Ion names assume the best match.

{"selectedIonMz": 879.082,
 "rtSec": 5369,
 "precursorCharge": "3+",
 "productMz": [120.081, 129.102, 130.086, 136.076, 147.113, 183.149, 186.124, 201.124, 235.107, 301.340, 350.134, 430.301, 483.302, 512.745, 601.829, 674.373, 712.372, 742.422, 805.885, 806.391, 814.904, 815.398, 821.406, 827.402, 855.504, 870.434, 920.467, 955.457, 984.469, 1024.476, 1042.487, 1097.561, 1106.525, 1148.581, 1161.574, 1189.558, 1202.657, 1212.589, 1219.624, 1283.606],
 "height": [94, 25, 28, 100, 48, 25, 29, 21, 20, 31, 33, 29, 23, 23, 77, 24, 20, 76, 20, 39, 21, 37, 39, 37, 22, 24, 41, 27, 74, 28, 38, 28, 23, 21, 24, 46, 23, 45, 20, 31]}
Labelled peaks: [(120.081, "F immonium"), (129.102, "y1-18"), (130.086, "y1-17"), (136.076, "Y immonium"), (147.113, "y1"), (235.107, "int(SF)"), (350.134, "int(YAD)"), (430.301, "y4"), (483.302, "b5"), (512.745, "b10-18^2+"), (674.373, "y6"), (712.372, "b7"), (821.406, "y7"), (827.402, "b8"), (920.467, "y8-64"), (955.457, "b9"), (984.469, "y8"), (1024.476, "b10-18"), (1042.487, "b10"), (1097.561, "y9"), (1148.581, "y10-64"), (1189.558, "b11"), (1212.589, "y10"), (1219.624, "y11-64"), (1283.606, "y11")]
Possible peptides:
1. GGRIVNDDQSFYADIYM[Oxidation]EDGLIK	99%
Taxon: Mus musculus
Precursor neutral mass: 2634.224 Da
Residues whose order the peaks leave open: G1-V5, N6-D7, E18-D19, G20-I22

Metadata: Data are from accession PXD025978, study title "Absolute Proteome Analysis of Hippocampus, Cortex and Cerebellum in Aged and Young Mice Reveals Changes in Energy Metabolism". The sample was sourced from Mus musculus. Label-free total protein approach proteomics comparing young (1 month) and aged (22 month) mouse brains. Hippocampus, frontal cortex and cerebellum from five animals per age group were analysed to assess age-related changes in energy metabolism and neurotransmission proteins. Digestion enzyme: trypsin. Instrument = Q Exactive HF; fragmentation = HCD.